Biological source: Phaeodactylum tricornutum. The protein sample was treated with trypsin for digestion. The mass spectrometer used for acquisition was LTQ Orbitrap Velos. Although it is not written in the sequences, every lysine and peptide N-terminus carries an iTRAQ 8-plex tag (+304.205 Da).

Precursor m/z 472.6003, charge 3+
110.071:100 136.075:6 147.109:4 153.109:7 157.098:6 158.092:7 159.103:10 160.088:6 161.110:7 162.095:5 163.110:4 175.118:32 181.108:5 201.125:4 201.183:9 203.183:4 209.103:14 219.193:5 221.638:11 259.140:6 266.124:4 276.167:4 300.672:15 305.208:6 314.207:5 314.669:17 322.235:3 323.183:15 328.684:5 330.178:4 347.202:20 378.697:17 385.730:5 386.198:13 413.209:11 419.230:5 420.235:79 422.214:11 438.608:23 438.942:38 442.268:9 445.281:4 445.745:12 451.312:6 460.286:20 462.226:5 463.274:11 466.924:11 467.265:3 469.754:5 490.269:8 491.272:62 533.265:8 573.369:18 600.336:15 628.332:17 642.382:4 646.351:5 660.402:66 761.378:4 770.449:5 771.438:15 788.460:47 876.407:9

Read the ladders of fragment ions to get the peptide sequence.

Precursor (3+) at m/z 472.6003: neutral mass 1414.779 Da.

We read the y series from the C-terminus, starting from water plus a proton (19.018):
y1 175.118: +156.100 = R
y2 276.167: +101.049 = T
y3 347.202: +71.035 = A
y4 460.286: +113.084 = L/I
y5 573.369: +113.083 = L/I
y6 660.402: +87.033 = S
y7 788.460: +128.058 = Q
From the last y ion to the intact peptide (MH+): 627.33 = a gap that may be H + W, after taking off the terminal +304.21 (this step gives no order)

b-ion ladder, read starting at the N-terminus, from a single proton (1.007):
b1 420.235: +419.228 = D with the terminal +304.21
b2 491.272: +71.037 = A
b3 628.332: +137.060 = H

Sequence matched: DAHQSLLATR (theoretical mass 1414.784 Da). The steps do not tell L from I, so the letters chosen there are not shown by the ladders.

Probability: 0.99
Fragment matches: immonium H 110.071, b1+ 420.235, y6+ 660.402, b2+ 491.272, y7+ 788.460, y1+ 175.118, y3+ 347.202, y4+ 460.286, y5+ 573.369, b3+ 628.332, b4++ 378.697, b3++ 314.669, y7-NH3+ 771.438, a3+ 600.336, internal-AH 209.103, a2+ 463.274, y4-H2O++ 221.638, b5++ 422.214, prec-NH3+++ 466.924, b5-H2O++ 413.209, y4-H2O+ 442.268, y9-NH3++ 490.269, y1-NH3+ 158.092, y2-NH3+ 259.140, y7-H2O++ 385.730, internal-AH-CO 181.108, y7-H2O+ 770.449, b6-H2O++ 469.754, internal-SLL 314.207, internal-HQ 266.124, y3-NH3+ 330.178, y6-H2O+ 642.382, y2+ 276.167